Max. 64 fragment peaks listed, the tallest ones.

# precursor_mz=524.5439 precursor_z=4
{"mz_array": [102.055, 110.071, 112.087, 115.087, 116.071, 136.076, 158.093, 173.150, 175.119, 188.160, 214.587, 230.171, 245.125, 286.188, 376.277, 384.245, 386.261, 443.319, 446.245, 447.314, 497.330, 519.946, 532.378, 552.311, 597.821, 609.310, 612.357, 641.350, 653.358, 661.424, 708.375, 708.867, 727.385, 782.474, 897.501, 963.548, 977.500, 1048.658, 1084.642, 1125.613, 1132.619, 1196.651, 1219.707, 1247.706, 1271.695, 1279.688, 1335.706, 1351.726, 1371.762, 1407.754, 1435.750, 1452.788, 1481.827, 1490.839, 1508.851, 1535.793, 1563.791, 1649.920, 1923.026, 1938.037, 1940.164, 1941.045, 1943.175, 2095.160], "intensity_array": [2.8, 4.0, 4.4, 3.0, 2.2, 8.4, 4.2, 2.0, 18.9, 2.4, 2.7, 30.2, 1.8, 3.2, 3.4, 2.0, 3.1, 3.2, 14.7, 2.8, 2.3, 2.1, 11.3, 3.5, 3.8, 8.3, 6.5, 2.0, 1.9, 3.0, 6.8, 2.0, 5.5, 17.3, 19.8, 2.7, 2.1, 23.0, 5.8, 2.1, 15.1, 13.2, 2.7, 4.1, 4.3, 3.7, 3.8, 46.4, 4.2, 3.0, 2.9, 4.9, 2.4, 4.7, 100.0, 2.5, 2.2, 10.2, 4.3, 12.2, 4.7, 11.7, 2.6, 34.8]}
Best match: [+229.1629]-TDYVVRPSTGEEK[+229.1629]R (99%)
Modified residues: a TMT 6/10/11-plex tag on the N-terminus and a TMT 6/10/11-plex tag on K13
Calculated mass: 2094.1475 Da
Error: -0.5 ppm
Bonds covered: 8 of 13
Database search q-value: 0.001
Protein match: Nuclear factor related to kappa-B-binding protein (NFRKB, Q6P4R8)
Residues: 506-519
Precursor neutral mass: 2094.146 Da
Stretches of unproven order: T1-D2, V5-R6, P7-G10
Peak identities:
| m/z | ion |
|---|---|
| 175.119 | y1+ |
| 532.378 | y2+ |
| 661.424 | y3+ |
| 1132.619 | y8+ |
| 1649.920 | y12+ |
| 446.245 | b2+ |
| 609.310 | b3+ |
| 708.375 | b4+ |
| 963.548 | b6+ |
| 653.358 | b10++ |
| 1563.791 | b12+ |
| 158.093 | y1-NH3+ |
| 1271.695 | y9-NH3+ |
| 708.867 | b11-H2O++ |
| 1535.793 | a12+ |
| 2095.160 | p+ |
| 102.055 | imm E |
| 112.087 | imm R-NH3 |
| 136.076 | imm Y |
| 230.171 | intact tag |

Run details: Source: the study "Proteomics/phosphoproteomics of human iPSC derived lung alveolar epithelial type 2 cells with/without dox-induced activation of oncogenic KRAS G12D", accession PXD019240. Origin (species): Homo sapiens. Recorded for this sample: strain: iPSC line with NKX2-1 GFP and SFTPC tdTomato reporters; material: iPSC-derived alveolar epithelial type 2 cells; genotype: doxycycline-inducible KRAS G12D in AAVS1; extract: whole proteome; tmt mix: doxycycline vs vehicle. The peptides result from digestion with trypsin. Source instrument: Q Exactive HF-X. The peak lists were processed by MaxQuant, which moves fragments of known charge to their 1+ m/z.